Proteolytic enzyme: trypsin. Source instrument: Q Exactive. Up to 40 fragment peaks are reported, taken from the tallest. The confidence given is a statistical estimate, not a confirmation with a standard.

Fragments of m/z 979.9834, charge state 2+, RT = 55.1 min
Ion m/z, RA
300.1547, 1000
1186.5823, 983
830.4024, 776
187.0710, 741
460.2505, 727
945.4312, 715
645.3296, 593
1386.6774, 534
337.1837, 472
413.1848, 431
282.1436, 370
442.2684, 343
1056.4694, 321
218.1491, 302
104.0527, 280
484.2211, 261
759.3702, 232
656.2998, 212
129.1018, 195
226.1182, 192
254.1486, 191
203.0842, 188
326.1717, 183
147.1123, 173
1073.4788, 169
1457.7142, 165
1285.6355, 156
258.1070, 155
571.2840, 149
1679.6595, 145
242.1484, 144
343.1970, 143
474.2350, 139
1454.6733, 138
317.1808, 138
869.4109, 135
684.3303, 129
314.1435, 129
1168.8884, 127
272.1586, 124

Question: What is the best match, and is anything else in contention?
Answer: EGLMAATVLQDANGQGGGAAK
Certainty: 0.99

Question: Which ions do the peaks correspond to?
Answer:
imm(M)	104.0527
y_1-H2O	129.1018
y_1	147.1123
b_2	187.0710
internal-MA	203.0842
y_2	218.1491
internal-LQ	242.1484
a_3	272.1586
b_3-H2O	282.1436
b_3	300.1547
internal-AATV	343.1970
b_4-H2O	413.1848
y_6	460.2505
b_5-H2O	484.2211
y_7-NH3	571.2840
y_8	645.3296
b_7-H2O	656.2998
y_9	759.3702
y_10	830.4024
y_11	945.4312
y_12-NH3	1056.4694
y_12	1073.4788
y_13	1186.5823
y_14	1285.6355
y_15	1386.6774
y_16	1457.7142

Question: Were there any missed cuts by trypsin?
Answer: Zero.

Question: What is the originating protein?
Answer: Periplasmic binding protein domain-containing protein (HMPREF9195_00919, A0AA87NRE5, Treponema medium), residues 272 to 292.